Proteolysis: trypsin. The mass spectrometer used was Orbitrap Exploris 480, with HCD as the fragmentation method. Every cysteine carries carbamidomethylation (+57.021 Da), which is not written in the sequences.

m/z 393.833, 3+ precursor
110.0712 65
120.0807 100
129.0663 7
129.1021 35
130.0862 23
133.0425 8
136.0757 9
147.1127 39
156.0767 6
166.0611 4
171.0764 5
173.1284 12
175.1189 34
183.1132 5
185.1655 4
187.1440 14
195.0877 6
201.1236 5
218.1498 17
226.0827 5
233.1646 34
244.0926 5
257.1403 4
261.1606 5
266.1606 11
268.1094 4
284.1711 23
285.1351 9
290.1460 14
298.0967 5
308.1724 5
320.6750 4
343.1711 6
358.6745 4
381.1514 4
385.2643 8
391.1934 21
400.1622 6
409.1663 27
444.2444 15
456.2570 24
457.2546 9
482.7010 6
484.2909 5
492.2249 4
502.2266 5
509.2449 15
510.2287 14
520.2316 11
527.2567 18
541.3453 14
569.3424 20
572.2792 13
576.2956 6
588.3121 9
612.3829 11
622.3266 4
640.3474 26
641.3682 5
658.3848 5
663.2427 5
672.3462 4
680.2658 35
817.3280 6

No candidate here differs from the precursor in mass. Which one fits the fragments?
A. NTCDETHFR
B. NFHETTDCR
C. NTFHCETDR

The answer is C, NTFHCETDR.

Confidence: 0.99
Peak labels:
m/z 175.1189: y1
m/z 290.1460: y2
m/z 391.1934: y3
m/z 520.2316: y4
m/z 680.2658: y5
m/z 817.3280: y6
m/z 409.1663: y6(2+)
m/z 482.7010: y7(2+)
m/z 502.2266: y4-H2O
m/z 663.2427: y5-NH3
m/z 400.1622: y6-H2O(2+)
m/z 110.0712: imm. H
m/z 120.0807: imm. F
m/z 133.0425: imm. C(cam)